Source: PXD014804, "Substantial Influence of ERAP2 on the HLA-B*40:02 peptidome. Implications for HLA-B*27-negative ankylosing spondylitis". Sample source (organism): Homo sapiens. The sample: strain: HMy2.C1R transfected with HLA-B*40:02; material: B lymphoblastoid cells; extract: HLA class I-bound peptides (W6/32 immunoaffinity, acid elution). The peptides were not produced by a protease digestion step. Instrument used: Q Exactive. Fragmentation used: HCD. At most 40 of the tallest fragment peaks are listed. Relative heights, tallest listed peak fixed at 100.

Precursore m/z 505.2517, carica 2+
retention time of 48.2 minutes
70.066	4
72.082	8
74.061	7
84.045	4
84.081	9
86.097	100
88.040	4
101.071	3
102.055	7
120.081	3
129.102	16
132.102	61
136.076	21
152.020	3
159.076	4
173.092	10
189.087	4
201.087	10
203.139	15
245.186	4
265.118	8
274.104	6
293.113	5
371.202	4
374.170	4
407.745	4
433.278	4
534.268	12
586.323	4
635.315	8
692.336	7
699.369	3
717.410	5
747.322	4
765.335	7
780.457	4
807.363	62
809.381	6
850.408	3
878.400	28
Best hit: RDVYTGDAL
Probability: 99%
Other candidates: none in contention
Elemental formula: C43H68N12O16; Theoretical neutral mass: 1008.4876 Da; Error: +1.2 ppm; Bond coverage: 6 of 8; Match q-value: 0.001; Protein match: Proteasome subunit beta type-1 (PSMB1, P20618); Residues: 213-221; Species: Homo sapiens
Matched peaks: 72.08: imm. V, 74.06: imm. T, 86.10: imm. L/I, 88.04: imm. D, 132.10: y1, 136.08: imm. Y, 159.08: internal-TG, 203.14: y2, 265.12: internal-YT, 274.10: internal-TGD, 371.20: b3, 534.27: b4, 635.32: b5, 692.34: b6, 807.36: b7, 850.41: a8, 878.40: b8